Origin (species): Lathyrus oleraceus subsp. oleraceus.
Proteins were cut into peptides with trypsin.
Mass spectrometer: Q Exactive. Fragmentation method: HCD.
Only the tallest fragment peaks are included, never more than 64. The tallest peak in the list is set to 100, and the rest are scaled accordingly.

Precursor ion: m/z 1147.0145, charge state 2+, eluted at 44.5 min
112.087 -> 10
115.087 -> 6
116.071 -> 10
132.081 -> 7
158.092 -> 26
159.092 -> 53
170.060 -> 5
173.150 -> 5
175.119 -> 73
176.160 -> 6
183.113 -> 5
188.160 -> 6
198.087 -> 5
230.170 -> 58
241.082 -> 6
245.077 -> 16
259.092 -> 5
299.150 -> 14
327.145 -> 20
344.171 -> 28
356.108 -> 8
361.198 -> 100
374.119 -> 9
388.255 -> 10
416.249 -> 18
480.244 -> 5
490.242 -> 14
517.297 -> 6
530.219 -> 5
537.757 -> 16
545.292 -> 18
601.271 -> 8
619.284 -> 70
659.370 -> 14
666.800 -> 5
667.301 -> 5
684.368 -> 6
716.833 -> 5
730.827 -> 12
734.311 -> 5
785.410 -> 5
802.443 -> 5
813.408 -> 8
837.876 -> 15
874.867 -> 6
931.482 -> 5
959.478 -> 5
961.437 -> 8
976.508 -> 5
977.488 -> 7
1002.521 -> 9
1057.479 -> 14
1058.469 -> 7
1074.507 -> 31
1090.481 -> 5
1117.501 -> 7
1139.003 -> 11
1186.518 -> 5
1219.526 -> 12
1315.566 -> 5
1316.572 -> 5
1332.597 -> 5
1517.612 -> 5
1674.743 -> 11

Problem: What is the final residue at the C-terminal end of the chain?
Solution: Arginine, R.

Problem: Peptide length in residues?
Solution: Its length is 15 residues.

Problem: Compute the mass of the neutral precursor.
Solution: 2292.014 Da [(m/z − 1.00728) × 2].

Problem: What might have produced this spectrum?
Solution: [TMT6plex]-WEREEDEEQVDEEWR, secure

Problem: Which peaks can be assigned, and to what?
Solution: 175.119 [y1] | 361.198 [y2] | 490.242 [y3] | 619.284 [y4] | 734.311 [y5] | 961.437 [y7] | 1090.481 [y8] | 1219.526 [y9] | 874.867 [y13(2+)] | 416.249 [b1] | 545.292 [b2] | 959.478 [b5] | 1074.507 [b6] | 1332.597 [b8] | 666.800 [b8(2+)] | 730.827 [b9(2+)] | 1674.743 [b11] | 837.876 [b11(2+)] | 158.092 [y1-NH3] | 344.171 [y2-NH3] | 601.271 [y4-H2O] | 684.368 [b3-NH3] | 813.408 [b4-NH3] | 1057.479 [b6-NH3] | 1186.518 [b7-NH3] | 1315.566 [b8-NH3] | 388.255 [a1] | 517.297 [a2] | 931.482 [a5] | 241.082 [internal EE-H2O] | 245.077 [internal ED] | 259.092 [internal EE] | 356.108 [internal EED-H2O] | 374.119 [internal EED] | 530.219 [internal REED] | 112.087 [imm(R-NH3)] | 159.092 [imm(W)] | 230.170 [cleaved tag] | 667.301 [b8(2+) iso1] | 1316.572 [b8-NH3 iso1]

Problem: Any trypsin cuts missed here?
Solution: 1, after R3.

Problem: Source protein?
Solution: Convicilin (CVCB, P13919, Pisum sativum), residues 142 to 156; it is shared, with other genes numbering 4.

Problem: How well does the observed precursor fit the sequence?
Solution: Compared with the calculated m/z (1147.0140), the error amounts to +0.5 ppm.